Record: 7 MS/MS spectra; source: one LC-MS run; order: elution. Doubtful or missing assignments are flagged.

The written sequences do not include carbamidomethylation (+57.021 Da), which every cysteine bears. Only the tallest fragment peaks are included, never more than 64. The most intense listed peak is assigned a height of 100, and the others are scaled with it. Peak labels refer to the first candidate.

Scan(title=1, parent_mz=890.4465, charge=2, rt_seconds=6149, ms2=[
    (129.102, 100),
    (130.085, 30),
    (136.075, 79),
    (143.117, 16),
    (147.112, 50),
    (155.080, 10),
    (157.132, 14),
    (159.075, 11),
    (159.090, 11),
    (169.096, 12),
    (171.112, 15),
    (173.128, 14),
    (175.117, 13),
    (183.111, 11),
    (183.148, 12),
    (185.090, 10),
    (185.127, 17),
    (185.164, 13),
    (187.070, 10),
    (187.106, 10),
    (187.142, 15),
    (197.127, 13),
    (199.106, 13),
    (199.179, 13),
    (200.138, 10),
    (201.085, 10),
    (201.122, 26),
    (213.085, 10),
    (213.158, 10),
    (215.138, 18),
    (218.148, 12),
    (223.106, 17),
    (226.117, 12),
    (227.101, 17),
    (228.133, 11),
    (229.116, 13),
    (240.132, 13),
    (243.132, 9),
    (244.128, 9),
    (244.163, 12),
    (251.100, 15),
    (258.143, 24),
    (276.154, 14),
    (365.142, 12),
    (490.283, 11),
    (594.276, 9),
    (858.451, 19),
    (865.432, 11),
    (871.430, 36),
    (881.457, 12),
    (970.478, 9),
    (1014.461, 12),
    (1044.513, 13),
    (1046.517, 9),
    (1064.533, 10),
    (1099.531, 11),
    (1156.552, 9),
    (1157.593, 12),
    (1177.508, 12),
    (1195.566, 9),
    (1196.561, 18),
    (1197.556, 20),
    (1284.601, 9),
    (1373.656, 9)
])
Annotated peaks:
147.112 → y1
276.154 → y2
490.283 → y4
881.457 → y7
1044.513 → y8
1157.593 → y9
200.138 → b2
1014.461 → b8
1177.508 → b9
129.102 → y1-H2O
130.085 → y1-NH3
258.143 → y2-H2O
183.111 → b2-NH3
1373.656 → b11-H2O
136.075 → imm(Y)
Candidate peptides:
1) KAFEM(+15.99)LYDYITLEK (99%)
PTMs: oxidation on M5 | Theoretical neutral mass: 1778.8801 Da | Matched intensity: 38% | Order not shown by the fragments: K1-A2, F3-M5, T11-L12

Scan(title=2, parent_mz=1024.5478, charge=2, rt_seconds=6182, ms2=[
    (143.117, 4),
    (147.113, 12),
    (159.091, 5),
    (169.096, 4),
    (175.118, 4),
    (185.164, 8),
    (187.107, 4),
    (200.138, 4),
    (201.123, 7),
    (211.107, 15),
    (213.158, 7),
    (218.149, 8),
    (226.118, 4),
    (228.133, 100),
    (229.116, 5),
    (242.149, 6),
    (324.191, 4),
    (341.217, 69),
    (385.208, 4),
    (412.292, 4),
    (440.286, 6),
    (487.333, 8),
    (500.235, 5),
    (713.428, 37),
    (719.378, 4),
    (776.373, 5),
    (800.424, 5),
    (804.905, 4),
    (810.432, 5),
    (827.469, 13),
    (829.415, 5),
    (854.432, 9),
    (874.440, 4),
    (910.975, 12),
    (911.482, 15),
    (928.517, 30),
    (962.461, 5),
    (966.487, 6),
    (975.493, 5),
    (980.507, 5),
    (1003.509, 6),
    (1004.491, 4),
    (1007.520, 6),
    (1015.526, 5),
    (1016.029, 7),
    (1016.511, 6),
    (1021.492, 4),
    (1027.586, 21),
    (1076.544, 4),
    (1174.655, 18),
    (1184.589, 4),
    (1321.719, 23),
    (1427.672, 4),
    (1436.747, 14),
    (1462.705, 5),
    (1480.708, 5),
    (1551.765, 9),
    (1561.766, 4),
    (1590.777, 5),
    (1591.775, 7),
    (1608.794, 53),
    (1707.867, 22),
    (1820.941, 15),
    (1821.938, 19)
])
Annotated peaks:
147.113 → y1
218.149 → y2
487.333 → y4
713.428 → y6
827.469 → y7
928.517 → y8
1027.586 → y9
1174.655 → y10
1321.719 → y11
1436.747 → y12
1551.765 → y13
1608.794 → y14
804.905 → y14++
1707.867 → y15
854.432 → y15++
1820.941 → y16
910.975 → y16++
228.133 → b2
341.217 → b3
440.286 → b4
1021.492 → b9
201.123 → y2-NH3
911.482 → y8-NH3
1590.777 → y14-H2O
1591.775 → y14-NH3
966.487 → y17-NH3++
211.107 → b2-NH3
324.191 → b3-NH3
200.138 → a2
412.292 → a4
1015.526 → parent-H2O++
1016.029 → parent-NH3++
185.164 → internal-IV-CO
213.158 → internal-IV
242.149 → internal-QI
385.208 → internal-IVGD
1821.938 → y16 isotope
Candidate peptides:
1) VQIVGDDFFVTNPERLAK (50%)
2) VQLVGDDFFVTNPERLAK (50%)
The I/L forms fit the peaks equally well.

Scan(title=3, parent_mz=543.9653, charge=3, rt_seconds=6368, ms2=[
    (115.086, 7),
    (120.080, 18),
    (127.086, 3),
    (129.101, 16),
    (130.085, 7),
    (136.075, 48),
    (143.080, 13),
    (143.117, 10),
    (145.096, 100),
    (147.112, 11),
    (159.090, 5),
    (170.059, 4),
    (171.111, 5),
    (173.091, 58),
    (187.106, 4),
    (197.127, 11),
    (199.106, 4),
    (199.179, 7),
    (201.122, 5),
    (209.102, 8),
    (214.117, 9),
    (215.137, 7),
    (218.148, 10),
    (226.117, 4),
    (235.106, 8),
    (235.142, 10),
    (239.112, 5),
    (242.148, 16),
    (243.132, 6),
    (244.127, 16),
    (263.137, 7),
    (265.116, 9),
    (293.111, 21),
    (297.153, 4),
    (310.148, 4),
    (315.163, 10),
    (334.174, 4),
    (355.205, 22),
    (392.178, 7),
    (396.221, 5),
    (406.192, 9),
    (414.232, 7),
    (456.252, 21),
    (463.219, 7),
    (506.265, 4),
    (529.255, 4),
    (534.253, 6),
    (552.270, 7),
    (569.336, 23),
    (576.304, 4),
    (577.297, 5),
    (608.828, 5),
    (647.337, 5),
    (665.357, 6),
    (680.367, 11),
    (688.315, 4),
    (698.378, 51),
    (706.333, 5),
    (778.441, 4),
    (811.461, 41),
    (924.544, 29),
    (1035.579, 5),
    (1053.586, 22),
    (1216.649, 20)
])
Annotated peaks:
147.112 → y1
218.148 → y2
355.205 → y3
456.252 → y4
569.336 → y5
698.378 → y6
811.461 → y7
924.544 → y8
1053.586 → y9
1216.649 → y10
608.828 → y10++
173.091 → b2
244.127 → b3
315.163 → b4
414.232 → b5
577.297 → b6
706.333 → b7
129.101 → y1-H2O
130.085 → y1-NH3
201.122 → y2-NH3
680.367 → y6-H2O
1035.579 → y9-H2O
226.117 → b3-H2O
297.153 → b4-H2O
396.221 → b5-H2O
145.096 → a2
115.086 → internal-AA-CO
143.080 → internal-AA
143.117 → internal-AV-CO
171.111 → internal-AV
197.127 → internal-LT-H2O
209.102 → internal-HA
214.117 → internal-AAA
215.137 → internal-LT
235.142 → internal-VY-CO
239.112 → internal-TH
242.148 → internal-AAV
243.132 → internal-EL
263.137 → internal-VY
265.116 → internal-YE-CO
293.111 → internal-YE
310.148 → internal-THA
334.174 → internal-AVY
392.178 → internal-VYE
406.192 → internal-YEL
463.219 → internal-AVYE
136.075 → imm(Y)
Candidate peptides:
1) TAAAVYELIELTHAK (99%)
PTMs: none | Theoretical neutral mass: 1628.8774 Da | Matched intensity: 88% | Order not shown by the fragments: T1-A2

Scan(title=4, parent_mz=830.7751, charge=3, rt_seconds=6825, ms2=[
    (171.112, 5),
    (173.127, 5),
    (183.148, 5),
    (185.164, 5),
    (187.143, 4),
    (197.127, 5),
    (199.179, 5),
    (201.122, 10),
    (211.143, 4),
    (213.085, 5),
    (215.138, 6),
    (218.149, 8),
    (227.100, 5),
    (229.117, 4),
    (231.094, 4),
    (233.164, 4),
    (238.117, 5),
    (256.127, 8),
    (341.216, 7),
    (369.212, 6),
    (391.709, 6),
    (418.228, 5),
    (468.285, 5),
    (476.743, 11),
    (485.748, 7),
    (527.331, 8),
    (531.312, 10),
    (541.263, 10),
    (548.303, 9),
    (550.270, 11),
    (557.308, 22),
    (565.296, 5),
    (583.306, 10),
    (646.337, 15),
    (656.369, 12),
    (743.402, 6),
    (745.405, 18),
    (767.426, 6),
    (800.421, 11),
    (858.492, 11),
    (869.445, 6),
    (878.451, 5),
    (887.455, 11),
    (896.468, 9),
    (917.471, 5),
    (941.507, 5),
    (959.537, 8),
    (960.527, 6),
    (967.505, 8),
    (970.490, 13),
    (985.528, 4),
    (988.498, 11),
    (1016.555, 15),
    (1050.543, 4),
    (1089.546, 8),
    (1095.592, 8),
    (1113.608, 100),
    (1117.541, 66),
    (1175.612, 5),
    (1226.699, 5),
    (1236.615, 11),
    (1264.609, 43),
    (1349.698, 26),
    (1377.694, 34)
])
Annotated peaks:
218.149 → y2
418.228 → y4
531.312 → y5
646.337 → y6
745.405 → y7
858.492 → y8
959.537 → y9
1016.555 → y10
1113.608 → y11
557.308 → y11++
1226.699 → y12
527.331 → b5
656.369 → b6
743.402 → b7
800.421 → b8
887.455 → b9
988.498 → b10
1117.541 → b11
1264.609 → b12
1377.694 → b13
201.122 → y2-NH3
1095.592 → y11-H2O
548.303 → y11-H2O++
391.709 → b8-H2O++
869.445 → b9-H2O
970.490 → b10-H2O
485.748 → b10-H2O++
550.270 → b11-H2O++
1089.546 → a11
1236.615 → a12
1349.698 → a13
183.148 → internal-LP-CO
187.143 → internal-TL-CO
197.127 → internal-TL-H2O
211.143 → internal-LP
213.085 → internal-TE-H2O
215.138 → internal-TL
229.117 → internal-DL
231.094 → internal-TE
238.117 → internal-PGT-H2O
256.127 → internal-PGT
369.212 → internal-LPGT
583.306 → internal-PGTLVD
Candidate peptides:
1) RGTVIESGSTEFLPGTLVDLAEAK (99%)
PTMs: none | Theoretical neutral mass: 2489.3013 Da | Matched intensity: 83% | Order not shown by the fragments: R1-I5, A21-E22, A23-K24

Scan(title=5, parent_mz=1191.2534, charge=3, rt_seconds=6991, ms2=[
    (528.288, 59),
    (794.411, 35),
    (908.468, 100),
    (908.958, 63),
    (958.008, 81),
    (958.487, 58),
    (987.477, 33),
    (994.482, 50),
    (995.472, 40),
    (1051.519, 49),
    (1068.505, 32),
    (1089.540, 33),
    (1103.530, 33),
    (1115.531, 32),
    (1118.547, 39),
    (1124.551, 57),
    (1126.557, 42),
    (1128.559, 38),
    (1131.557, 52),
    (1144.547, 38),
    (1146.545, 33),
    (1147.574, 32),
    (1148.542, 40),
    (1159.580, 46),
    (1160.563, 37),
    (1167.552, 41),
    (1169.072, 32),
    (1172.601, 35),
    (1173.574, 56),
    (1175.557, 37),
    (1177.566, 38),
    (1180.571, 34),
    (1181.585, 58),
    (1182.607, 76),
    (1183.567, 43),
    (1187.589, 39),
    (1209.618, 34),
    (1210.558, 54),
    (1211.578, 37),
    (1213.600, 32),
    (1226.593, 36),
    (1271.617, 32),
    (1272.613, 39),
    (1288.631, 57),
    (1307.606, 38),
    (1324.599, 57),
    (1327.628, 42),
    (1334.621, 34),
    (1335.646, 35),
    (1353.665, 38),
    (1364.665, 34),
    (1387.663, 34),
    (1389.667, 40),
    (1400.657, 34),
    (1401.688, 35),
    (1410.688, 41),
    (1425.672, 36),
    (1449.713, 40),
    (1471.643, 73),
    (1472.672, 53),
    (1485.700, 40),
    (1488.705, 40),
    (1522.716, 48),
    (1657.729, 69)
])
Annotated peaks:
794.411 → y8
994.482 → y10
1210.558 → y12
1324.599 → y13
1471.643 → y14
1657.729 → y15
1522.716 → y28++
1148.542 → y31+++
528.288 → b4
1159.580 → b10
1288.631 → b11
1401.688 → b12
908.468 → b16++
958.008 → b17++
1124.551 → b19++
1181.585 → b20++
1389.667 → b24++
1271.617 → b11-NH3
1172.601 → b20-H2O++
1272.613 → b11-NH3 isotope
Candidate peptides:
1) KYHVPGTRGYELTIAEVWFNSEEAAEAAGFTK (90%)
PTMs: none | Theoretical neutral mass: 3570.7419 Da | Matched intensity: 38% | Order not shown by the fragments: Y2-V4, P5-Y10, T13-E16, S21-E22, E23-A24, A25-K32

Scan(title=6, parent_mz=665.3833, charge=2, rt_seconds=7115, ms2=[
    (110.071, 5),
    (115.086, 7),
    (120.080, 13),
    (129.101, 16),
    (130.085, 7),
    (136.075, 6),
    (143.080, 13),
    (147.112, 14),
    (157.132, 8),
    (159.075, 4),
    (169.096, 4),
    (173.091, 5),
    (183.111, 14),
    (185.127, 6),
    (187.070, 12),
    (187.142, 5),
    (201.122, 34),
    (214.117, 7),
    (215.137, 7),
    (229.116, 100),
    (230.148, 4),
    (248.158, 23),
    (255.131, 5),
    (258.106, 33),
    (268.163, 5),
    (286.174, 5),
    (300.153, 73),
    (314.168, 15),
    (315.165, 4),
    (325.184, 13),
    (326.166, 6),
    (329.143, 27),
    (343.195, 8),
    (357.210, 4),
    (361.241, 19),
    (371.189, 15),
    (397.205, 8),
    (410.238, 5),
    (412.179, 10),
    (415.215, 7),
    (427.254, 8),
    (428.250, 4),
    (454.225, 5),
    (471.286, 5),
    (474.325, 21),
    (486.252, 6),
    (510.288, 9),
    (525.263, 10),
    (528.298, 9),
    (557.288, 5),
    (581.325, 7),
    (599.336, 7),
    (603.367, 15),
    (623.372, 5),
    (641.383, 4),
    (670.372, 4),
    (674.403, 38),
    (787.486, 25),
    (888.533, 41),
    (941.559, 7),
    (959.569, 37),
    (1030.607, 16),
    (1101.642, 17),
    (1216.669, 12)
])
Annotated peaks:
147.112 → y1
248.158 → y2
361.241 → y3
474.325 → y4
603.367 → y5
674.403 → y6
787.486 → y7
888.533 → y8
959.569 → y9
1030.607 → y10
1101.642 → y11
1216.669 → y12
229.116 → b2
300.153 → b3
371.189 → b4
129.101 → y1-H2O
130.085 → y1-NH3
230.148 → y2-H2O
941.559 → y9-H2O
471.286 → y9-H2O++
525.263 → b6-H2O
201.122 → a2
343.195 → a4
115.086 → internal-AA-CO
143.080 → internal-AA
157.132 → internal-LA-CO
159.075 → internal-DA-CO
173.091 → internal-AT
185.127 → internal-LA
187.070 → internal-DA
187.142 → internal-TL-CO
214.117 → internal-AAA
215.137 → internal-TL
258.106 → internal-DAA
268.163 → internal-ATL-H2O
286.174 → internal-ATL
314.168 → internal-LAE
315.165 → internal-AAAT
329.143 → internal-DAAA
357.210 → internal-AATL
415.215 → internal-TLAE
427.254 → internal-LAEL
Candidate peptides:
1) IDAAATLAELLTK (99%)
PTMs: none | Theoretical neutral mass: 1328.7551 Da | Matched intensity: 83% | Order not shown by the fragments: none

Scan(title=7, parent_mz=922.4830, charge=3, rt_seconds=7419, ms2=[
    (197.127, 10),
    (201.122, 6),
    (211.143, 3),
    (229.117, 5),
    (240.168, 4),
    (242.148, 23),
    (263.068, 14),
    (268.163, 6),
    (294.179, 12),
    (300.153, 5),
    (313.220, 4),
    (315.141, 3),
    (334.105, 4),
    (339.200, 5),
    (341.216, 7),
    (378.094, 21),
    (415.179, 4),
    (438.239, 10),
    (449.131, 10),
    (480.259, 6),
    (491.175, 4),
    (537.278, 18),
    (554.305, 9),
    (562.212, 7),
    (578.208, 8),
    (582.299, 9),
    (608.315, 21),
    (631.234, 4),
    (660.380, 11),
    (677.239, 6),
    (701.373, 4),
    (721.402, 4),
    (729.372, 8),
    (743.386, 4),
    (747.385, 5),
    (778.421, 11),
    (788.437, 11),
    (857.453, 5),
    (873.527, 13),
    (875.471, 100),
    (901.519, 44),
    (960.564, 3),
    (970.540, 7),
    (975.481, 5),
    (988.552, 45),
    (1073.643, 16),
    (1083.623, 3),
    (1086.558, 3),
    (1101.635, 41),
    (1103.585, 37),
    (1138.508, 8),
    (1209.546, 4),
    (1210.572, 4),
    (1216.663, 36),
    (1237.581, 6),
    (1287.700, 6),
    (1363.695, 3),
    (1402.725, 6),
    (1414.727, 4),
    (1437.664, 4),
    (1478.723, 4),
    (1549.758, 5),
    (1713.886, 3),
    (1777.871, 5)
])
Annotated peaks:
294.179 → y2
480.259 → y3
537.278 → y4
608.315 → y5
721.402 → y6
778.421 → y7
875.471 → y8
438.239 → y8++
1103.585 → y10
1287.700 → y12
1402.725 → y13
242.148 → b3
341.216 → b4
660.380 → b6
788.437 → b7
901.519 → b8
988.552 → b9
1101.635 → b10
1216.663 → b11
1363.695 → b12
1478.723 → b13
1549.758 → b14
1777.871 → b16
1086.558 → y10-NH3
970.540 → b9-H2O
1083.623 → b10-H2O
1414.727 → b13-CH4SO
313.220 → a4
873.527 → a8
1073.643 → a10
201.122 → internal-LS
211.143 → internal-LP
229.117 → internal-ID
263.068 → internal-DM(+15.99)
268.163 → internal-LPG
300.153 → internal-DAL
315.141 → internal-AGW
334.105 → internal-M(+15.99)DA
339.200 → internal-PGIA
378.094 → internal-DM(+15.99)D
415.179 → internal-DALD
449.131 → internal-DM(+15.99)DA
491.175 → internal-IDM(+15.99)D
582.299 → internal-PGIAGW
Candidate peptides:
1) AAVVYRQLSIDM(+15.99)DALDLPGIAGWFK (99%)
PTMs: oxidation on M12 | Theoretical neutral mass: 2764.4258 Da | Matched intensity: 85% | Order not shown by the fragments: A1-V3, Y5-R6, F24-K25

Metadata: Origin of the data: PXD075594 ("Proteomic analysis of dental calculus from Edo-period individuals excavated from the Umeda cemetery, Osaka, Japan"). Calculus (<10 mg) decalcified with EDTA (Tryps-IN protocol); EDTA supernatant and washed pellet fractions digested with trypsin and Lys-C, C18 StageTip cleanup; LC-MS/MS on Orbitrap Q Exactive Plus. The protein sample was treated with trypsin for digestion. Measured on Q Exactive Plus (HCD).